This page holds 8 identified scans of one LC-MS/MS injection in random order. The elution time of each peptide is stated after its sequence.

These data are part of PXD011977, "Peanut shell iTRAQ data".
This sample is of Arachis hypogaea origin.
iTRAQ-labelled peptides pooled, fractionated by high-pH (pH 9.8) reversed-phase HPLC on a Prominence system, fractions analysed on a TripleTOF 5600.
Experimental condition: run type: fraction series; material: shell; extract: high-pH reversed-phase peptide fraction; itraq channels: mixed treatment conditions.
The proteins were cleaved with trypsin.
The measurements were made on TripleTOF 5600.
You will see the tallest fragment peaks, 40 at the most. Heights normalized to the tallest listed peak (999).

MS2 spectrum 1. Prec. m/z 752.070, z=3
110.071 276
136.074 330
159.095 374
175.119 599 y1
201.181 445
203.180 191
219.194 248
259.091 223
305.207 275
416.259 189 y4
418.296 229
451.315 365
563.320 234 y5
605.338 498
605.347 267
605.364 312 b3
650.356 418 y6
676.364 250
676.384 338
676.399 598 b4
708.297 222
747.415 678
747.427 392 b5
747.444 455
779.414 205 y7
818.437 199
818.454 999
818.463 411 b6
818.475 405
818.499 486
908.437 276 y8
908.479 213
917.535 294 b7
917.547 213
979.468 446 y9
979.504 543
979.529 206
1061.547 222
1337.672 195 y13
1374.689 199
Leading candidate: (itraq8)-TQAAAAVASSIAEESFGAIR
Conf.: confident
tR = 53.7 min

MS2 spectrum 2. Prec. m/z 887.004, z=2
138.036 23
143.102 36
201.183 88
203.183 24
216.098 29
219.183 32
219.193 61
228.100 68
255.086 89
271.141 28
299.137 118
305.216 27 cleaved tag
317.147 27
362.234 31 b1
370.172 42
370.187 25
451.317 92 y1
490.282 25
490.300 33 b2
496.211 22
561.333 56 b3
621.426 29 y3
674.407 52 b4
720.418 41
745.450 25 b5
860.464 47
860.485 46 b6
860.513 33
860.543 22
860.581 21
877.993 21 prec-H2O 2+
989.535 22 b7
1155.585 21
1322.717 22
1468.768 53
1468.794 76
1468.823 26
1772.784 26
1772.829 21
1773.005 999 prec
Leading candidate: (itraq8)-GQALADEYGIK(itraq8)
Conf.: confident
tR = 18.4 min

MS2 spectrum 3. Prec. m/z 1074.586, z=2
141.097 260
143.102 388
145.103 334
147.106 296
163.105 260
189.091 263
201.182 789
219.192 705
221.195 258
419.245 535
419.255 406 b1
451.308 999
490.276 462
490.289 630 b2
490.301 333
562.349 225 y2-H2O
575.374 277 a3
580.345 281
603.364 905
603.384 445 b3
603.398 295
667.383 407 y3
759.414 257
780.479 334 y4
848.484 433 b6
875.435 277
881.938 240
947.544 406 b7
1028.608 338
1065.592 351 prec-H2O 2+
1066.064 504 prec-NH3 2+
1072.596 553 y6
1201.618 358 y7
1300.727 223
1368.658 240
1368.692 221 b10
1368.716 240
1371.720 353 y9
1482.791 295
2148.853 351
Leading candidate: (itraq8)-NAISSAVEYELSEK(itraq8)
Conf.: confident
tR = 34.2 min

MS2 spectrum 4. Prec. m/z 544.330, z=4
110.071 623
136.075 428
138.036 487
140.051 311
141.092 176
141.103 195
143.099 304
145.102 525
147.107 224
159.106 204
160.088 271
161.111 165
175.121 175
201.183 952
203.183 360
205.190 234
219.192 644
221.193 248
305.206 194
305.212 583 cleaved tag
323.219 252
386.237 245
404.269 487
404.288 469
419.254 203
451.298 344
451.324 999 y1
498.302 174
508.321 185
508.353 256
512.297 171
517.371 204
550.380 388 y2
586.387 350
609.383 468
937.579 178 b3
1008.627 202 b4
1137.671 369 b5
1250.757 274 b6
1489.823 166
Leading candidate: (itraq8)-K(itraq8)AEAEISTSVVK(itraq8)
Conf.: confident
tR = 12.7 min

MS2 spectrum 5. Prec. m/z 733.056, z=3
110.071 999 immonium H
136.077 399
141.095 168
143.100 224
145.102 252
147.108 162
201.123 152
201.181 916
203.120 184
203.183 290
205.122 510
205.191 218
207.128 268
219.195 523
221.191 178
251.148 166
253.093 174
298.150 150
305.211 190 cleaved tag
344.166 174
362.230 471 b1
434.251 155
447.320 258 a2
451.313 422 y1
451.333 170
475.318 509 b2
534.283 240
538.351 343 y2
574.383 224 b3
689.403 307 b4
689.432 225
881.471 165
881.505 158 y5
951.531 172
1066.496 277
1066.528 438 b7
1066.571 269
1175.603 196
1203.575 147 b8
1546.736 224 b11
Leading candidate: (itraq8)-GIVDFDDHLDDISK(itraq8)
Conf.: confident
tR = 26.7 min

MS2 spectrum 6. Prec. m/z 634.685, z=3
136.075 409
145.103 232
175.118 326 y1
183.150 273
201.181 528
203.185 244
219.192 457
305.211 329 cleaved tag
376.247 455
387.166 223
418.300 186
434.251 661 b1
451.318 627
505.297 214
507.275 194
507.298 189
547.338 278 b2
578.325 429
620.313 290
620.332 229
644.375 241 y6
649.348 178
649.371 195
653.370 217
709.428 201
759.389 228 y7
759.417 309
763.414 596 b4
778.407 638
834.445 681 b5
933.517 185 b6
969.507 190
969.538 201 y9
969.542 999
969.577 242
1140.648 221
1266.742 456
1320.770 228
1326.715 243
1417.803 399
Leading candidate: (itraq8)-EISEAVPIDEVAGIR
Conf.: confident
Apparently also in the isolation window: (itraq8)-AMAAEIEVVDGPNDEGEMFTRPGK(itraq8)/5 at m/z 635.12, with 451.318 y1, 578.325 b3, 778.407 b5, 1140.648 y7, 1326.715 y9
tR = 31.0 min

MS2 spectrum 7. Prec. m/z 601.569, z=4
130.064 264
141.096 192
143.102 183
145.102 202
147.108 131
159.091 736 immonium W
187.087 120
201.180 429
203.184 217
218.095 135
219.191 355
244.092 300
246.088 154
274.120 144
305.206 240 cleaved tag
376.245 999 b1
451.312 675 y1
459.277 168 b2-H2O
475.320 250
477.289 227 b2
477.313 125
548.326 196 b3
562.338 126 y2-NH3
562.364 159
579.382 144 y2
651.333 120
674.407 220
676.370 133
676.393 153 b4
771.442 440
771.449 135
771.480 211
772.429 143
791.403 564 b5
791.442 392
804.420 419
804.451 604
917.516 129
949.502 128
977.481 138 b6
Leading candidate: (itraq8)-ATAQDWVNMINEFQK(itraq8)
Conf.: confident
tR = 48.6 min

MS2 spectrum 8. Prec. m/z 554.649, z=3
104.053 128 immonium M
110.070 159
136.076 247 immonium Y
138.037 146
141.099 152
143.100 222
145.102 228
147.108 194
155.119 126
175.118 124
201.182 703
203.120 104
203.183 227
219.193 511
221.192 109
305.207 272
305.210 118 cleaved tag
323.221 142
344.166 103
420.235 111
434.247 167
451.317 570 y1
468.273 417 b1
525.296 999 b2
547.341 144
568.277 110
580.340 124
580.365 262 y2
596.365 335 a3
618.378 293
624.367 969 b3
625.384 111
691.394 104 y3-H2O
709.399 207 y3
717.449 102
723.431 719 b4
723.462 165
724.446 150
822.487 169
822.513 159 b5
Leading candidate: (itraq8)-YGVVVMEEK(itraq8)
Conf.: confident
tR = 19.5 min